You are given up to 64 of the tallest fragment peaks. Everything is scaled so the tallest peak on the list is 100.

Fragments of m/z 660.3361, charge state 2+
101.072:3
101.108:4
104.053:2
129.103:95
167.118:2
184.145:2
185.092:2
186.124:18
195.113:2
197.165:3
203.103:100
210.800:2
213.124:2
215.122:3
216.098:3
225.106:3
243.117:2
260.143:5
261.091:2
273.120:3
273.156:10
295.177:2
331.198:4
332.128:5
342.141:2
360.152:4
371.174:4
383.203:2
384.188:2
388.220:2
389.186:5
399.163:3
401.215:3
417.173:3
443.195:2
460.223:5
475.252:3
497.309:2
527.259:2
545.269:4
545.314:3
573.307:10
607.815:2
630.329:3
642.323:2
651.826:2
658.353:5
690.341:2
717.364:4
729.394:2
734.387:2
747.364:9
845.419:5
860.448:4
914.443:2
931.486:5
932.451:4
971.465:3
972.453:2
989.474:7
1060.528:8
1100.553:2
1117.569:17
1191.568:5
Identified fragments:
  101.072 Q immonium
  101.108 a1
  104.053 M immonium
  185.092 y2-18
  186.124 internal GK
  203.103 y2
  216.098 internal SQ
  243.117 b2-17
  260.143 b2
  261.091 internal ME
  273.120 internal GSQ
  273.156 internal SGK
  331.198 y3
  332.128 internal MEA
  360.152 internal GSQS
  371.174 b3-18
  388.220 y4
  389.186 b3
  401.215 internal QSGK
  443.195 b4-17
  460.223 b4
  475.252 y5
  545.314 a5
  573.307 b5
  607.815 b12(2+)
  630.329 b6
  651.826 parent-17(2+)
  690.341 y7
  717.364 b7
  747.364 y8
  845.419 b8
  860.448 y9
  914.443 b9-18
  931.486 y10
  932.451 b9
  971.465 b10-18
  972.453 b10-17
  989.474 b10
  1060.528 y11
  1117.569 b11
  1191.568 y12
Candidates, best first:
1) KMEALGSQSGKPS: 99%
Mods: none; Cleavages seen: 12 of 12; Precursor neutral mass: 1318.658 Da; Stretches of unproven order: none

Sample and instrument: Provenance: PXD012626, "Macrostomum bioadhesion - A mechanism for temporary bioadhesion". Organism of origin: Macrostomum lignano. Sample details: strain: DV1; material: tail tissue; extract: deglycosylated. For digestion, Lys-N was used. MS2 spectra: HCD, acquired on Q Exactive.